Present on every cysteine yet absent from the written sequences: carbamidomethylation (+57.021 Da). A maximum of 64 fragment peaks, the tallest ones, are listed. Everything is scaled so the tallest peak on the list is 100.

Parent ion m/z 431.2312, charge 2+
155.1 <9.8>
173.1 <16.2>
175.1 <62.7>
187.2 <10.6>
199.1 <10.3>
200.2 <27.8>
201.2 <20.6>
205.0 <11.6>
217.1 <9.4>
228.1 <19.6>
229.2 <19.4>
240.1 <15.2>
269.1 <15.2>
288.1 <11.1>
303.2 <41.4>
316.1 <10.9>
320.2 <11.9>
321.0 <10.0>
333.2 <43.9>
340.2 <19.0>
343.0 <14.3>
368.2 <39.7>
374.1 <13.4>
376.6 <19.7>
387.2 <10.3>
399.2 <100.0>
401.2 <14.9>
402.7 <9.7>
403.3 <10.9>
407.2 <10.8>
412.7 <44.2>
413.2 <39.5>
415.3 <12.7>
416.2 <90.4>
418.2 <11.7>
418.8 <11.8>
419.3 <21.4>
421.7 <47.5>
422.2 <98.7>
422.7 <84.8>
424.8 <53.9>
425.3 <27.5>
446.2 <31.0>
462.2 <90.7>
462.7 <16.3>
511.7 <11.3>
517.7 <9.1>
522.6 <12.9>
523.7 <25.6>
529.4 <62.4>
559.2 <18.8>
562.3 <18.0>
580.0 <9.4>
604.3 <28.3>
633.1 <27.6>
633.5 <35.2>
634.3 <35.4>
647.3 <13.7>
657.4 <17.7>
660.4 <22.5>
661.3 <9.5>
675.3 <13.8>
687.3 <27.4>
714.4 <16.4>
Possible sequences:
#1 M[Oxidation]GQILQR: 0.99
Explained intensity: 31% | Bond coverage: 6 of 6 | Taxon: Prymnesium parvum | Order not shown by the fragments: none
Matched peaks: 175.1 -> y1+; 205.0 -> b2+; 303.2 -> y2+; 316.1 -> b3-NH3+; 333.2 -> b3+; 416.2 -> y3+; 422.2 -> prec-H2O++; 446.2 -> b4+; 529.4 -> y4+; 559.2 -> b5+; 657.4 -> y5+; 687.3 -> b6+; 714.4 -> y6+

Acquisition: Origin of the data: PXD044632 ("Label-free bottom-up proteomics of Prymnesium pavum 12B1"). The specimen is from Prymnesium parvum. Conditions of this sample: strain: 12B1; material: lyophilized cell pellet; extract: tryptic peptides (urea/SDS lysate). The protease used was trypsin. Run on Orbitrap Fusion, fragmented with CID. Fragment masses are of low resolution, good to about 0.5 m/z.